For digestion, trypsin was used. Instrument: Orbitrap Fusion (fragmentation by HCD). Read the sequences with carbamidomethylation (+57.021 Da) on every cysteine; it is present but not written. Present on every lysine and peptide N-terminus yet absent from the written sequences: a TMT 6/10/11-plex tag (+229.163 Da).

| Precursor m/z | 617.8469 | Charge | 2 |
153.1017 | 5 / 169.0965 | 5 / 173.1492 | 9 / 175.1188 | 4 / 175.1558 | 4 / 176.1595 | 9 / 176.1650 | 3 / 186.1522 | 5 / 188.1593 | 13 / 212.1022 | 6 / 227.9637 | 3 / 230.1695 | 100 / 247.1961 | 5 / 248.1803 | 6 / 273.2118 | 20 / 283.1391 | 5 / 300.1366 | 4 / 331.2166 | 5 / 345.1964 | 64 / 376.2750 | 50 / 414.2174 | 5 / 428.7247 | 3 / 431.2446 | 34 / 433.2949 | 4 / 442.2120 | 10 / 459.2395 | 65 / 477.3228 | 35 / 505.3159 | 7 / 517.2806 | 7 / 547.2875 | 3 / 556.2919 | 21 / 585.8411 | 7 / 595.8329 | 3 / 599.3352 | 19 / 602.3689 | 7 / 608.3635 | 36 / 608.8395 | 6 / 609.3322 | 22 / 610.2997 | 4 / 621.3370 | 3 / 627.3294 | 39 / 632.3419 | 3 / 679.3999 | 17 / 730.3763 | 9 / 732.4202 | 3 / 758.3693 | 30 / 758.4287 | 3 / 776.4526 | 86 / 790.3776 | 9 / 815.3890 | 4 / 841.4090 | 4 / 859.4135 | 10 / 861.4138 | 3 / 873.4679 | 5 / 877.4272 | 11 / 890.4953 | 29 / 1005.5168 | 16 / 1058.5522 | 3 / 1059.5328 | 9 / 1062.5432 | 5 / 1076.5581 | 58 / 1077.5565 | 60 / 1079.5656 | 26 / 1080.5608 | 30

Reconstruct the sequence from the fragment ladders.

Precursor m/z = 617.8469, charge = 2+, neutral mass = 1233.679 Da.

y-ion ladder, read starting at the C-terminus, from H2O plus a proton (19.018):
y1 376.2750: +357.2572 = K(+229.16)
y2 477.3228: +101.0478 = T
y3 608.3635: +131.0407 = M
y4 679.3999: +71.0364 = A
y5 776.4526: +97.0527 = P
y6 890.4953: +114.0427 = N
Step from the final y ion to the whole peptide (MH+): 344.19 = D with the terminal +229.16

With a proton (1.007) as the starting point, the b ladder from the N-terminus reads:
b1 345.1964: +344.1891 = D with the terminal +229.16
b2 459.2395: +114.0431 = N
b3 556.2919: +97.0524 = P
b4 627.3294: +71.0375 = A
b5 758.3693: +131.0399 = M
b6 859.4135: +101.0442 = T
From the last b ion to the whole peptide (MH+, less water): 357.26 = K(+229.16)

The matched peptide reads DNPAMTK and has a calculated mass of 1233.679 Da.

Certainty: very high
Interpreted peaks:
* 230.1695 = intact tag
* 776.4526 = y5
* 459.2395 = b2
* 345.1964 = b1
* 376.2750 = y1
* 627.3294 = b4
* 608.3635 = y3
* 477.3228 = y2
* 431.2446 = a2
* 758.3693 = b5
* 890.4953 = y6
* 609.3322 = parent-NH3++
* 556.2919 = b3
* 599.3352 = a4
* 679.3999 = y4
* 442.2120 = b2-NH3
* 859.4135 = b6
* 730.3763 = a5
* 608.8395 = parent-H2O++
* 212.1022 = NP internal
* 169.0965 = PA internal
* 873.4679 = y6-NH3
* 283.1391 = NPA internal
* 610.2997 = b4-NH3
* 300.1366 = PAM internal
* 841.4090 = b6-H2O